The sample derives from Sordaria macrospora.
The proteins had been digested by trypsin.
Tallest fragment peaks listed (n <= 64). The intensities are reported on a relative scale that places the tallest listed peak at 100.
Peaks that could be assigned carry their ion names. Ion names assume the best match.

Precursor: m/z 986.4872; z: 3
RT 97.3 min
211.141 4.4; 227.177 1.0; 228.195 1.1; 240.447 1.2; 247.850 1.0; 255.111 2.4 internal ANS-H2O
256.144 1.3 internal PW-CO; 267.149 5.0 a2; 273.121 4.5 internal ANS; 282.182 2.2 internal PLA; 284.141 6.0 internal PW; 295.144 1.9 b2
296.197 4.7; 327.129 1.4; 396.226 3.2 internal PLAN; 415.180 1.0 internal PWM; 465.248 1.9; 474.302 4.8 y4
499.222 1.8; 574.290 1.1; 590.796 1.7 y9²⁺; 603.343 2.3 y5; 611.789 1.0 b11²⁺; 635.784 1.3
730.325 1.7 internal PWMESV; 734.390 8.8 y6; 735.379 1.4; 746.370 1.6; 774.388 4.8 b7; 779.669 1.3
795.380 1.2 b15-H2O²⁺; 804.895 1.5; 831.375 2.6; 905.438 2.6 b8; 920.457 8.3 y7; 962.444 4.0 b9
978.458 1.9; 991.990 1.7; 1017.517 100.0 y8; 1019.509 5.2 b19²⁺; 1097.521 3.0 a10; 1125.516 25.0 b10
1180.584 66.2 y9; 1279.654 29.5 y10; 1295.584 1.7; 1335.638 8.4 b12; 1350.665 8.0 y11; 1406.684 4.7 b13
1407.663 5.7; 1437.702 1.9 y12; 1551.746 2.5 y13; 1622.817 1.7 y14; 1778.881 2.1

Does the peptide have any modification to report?
No, there is none to report.

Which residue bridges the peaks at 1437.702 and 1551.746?
The gap equals 114.044 and corresponds to asparagine (N), which has a residue mass of 114.043.

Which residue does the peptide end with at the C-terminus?
R = arginine.

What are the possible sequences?
  FFTGALHMGYPLANSAVYPWMESVIR: 0.99